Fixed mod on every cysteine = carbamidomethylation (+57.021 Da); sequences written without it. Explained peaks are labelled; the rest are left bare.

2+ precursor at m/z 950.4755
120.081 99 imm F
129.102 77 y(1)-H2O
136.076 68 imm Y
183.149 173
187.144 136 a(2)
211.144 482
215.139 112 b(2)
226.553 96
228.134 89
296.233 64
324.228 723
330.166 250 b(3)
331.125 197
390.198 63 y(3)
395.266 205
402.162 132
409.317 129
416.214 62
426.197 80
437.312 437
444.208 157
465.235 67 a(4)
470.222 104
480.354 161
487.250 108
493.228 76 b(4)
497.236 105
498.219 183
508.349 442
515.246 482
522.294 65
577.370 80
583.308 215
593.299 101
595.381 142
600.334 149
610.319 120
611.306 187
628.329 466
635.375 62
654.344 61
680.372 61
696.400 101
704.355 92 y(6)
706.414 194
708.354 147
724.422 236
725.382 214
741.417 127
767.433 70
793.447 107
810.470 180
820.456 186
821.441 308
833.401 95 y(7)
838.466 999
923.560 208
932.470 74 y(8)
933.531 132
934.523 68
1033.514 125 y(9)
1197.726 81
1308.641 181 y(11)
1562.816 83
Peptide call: TLDYVFQTVESNINEK, probability 90%
Modified residues: none
Formula: C84H130N20O30
Calculated monoisotopic mass: 1898.9262 Da
Mass error: +5.4 ppm
Bond coverage: 9 of 15
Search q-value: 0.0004
Protein match: S-layer protein (Ferpe_1923, H9UEM9)
Position in protein: 69-84
Taxon: Fervidobacterium pennivorans

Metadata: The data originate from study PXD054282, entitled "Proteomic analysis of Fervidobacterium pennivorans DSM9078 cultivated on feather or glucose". Taxonomy: Fervidobacterium pennivorans DSM 9078. Recorded for this sample: strain: DSM 9078; genome: CP003260. Protease: trypsin. The mass spectrometer used for acquisition was Orbitrap Exploris 480.